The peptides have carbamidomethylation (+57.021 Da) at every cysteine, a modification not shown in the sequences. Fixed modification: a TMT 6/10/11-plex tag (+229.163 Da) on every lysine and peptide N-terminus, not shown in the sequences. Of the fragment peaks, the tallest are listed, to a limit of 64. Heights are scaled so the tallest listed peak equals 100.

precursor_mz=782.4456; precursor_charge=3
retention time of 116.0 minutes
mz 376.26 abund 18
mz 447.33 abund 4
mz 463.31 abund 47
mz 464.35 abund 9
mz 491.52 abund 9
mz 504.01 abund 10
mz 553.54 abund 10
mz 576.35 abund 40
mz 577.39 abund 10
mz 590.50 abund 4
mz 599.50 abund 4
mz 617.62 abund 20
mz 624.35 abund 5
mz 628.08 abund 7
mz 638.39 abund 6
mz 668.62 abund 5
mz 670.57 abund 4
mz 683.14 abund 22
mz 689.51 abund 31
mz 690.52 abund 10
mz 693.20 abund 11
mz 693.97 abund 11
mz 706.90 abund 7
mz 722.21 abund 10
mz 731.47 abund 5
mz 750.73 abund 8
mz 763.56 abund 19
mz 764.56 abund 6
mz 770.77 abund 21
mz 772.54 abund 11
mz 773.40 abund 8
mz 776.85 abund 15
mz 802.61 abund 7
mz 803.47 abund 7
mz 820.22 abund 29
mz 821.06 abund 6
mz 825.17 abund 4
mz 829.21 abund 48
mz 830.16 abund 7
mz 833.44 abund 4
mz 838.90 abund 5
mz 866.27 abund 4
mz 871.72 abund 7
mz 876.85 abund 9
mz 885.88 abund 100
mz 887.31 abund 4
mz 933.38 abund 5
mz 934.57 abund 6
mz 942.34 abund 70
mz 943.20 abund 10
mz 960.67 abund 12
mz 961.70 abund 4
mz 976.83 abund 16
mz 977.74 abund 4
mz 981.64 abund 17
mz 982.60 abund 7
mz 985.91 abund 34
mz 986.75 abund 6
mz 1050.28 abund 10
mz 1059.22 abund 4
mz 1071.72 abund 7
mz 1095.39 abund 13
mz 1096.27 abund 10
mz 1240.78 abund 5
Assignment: LTHSLGGGTGSGMGTLLISK
Confidence: 50%
Also possible: LTHSLGGGTGSGMGTLLLSK 50%
I/L variants: identical fragment masses.
Neutral mass: 2344.315 Da
Ions assigned (top candidate):
* 885.88 = b17²⁺
* 942.34 = b18²⁺
* 829.21 = b16²⁺
* 463.31 = y2
* 576.35 = y3
* 985.91 = b19²⁺
* 689.51 = y4
* 763.56 = b15-H2O²⁺ or b5-H2O
* 376.26 = y1
* 960.67 = y7
* 772.54 = b15²⁺
* 693.20 = b13²⁺
* 577.39 = y3 isotope
* 690.52 = y4 isotope
* 722.21 = b14²⁺
* 464.35 = y2 isotope
* 802.61 = y5
* 628.08 = b12²⁺
* 934.57 = b8-H2O
* 599.50 = b11²⁺
* 961.70 = y7 isotope

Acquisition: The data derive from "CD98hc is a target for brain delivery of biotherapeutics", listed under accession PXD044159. The material is from Homo sapiens. The study engineers an Fc-based transport vehicle binding CD98hc (SLC3A2) to carry antibodies across the blood-brain barrier, and characterises its kinetics and biodistribution in knock-in mice and cynomolgus monkeys. These runs are TMT-multiplexed proteomics of isolated brain vessels (capillaries), likely used to profile membrane transporter targets such as CD98hc at the blood-brain barrier. The runs are two TMT sets, each split into 8 high-pH fractions. The protease used was trypsin. The fragmentation method was CID, and the measurements were made on Orbitrap Fusion. Fragment masses are of low resolution, good to about 0.5 m/z.